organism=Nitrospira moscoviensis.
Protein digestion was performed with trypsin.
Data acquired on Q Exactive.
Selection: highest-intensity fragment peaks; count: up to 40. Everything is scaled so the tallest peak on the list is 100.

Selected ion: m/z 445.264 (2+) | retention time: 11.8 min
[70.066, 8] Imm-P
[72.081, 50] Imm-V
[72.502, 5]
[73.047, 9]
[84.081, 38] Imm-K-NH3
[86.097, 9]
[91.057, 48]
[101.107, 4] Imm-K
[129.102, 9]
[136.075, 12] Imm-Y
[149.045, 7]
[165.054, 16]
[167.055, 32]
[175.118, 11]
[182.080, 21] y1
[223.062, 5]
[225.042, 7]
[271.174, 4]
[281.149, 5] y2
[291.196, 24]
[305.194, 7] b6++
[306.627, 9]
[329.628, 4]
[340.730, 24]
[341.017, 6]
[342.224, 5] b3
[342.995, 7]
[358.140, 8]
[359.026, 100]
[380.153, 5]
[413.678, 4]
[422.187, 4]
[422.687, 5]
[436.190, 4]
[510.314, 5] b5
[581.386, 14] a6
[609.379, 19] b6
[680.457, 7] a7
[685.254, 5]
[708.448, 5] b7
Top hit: GKRPAVVY
Match confidence: good
Close rivals: none in contention
Molecular formula: C41H68N12O10; Monoisotopic mass: 888.5181 Da; Intensity explained: 35%; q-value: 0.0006; Order not fixed by the main ion series: G1-R3, P4-A5